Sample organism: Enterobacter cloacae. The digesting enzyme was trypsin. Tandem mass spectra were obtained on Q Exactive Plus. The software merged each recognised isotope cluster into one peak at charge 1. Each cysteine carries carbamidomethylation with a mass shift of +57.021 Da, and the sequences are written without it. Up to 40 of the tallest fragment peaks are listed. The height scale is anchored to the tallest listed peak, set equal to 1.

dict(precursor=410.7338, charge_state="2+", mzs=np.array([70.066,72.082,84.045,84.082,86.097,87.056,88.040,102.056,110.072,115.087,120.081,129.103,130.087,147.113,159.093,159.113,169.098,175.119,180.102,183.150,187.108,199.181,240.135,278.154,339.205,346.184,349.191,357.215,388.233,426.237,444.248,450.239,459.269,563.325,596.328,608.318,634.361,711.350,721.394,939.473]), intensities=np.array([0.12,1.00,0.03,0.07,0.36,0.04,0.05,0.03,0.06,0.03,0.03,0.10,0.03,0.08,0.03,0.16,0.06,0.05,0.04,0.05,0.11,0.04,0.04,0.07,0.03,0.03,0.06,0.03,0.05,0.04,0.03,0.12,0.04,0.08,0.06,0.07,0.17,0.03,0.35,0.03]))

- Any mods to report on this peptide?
  No modifications to list.

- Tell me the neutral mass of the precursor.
  The neutral mass is 819.453 Da, from (m/z − 1.00728) × 2.

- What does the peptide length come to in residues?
  It contains 8 residues.

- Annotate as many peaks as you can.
  147.11: y1 | 278.15: y2 | 349.19: y3 | 450.24: y4 | 563.33: y5 | 634.36: y6 | 721.39: y7 | 187.11: b2 | 129.10: y1-H2O | 130.09: y1-NH3 | 169.10: b2-H2O | 240.14: b3-H2O | 159.11: a2 | 357.22: int(AITA) | 72.08: V immonium | 84.08: K-NH3 immonium | 86.10: L/I immonium

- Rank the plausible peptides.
  * VSAITAMK, probability 99%

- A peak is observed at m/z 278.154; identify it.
  Ion: y2. m/z: 278.154. Corresponds to the last 2 residues (MK), charge 1+.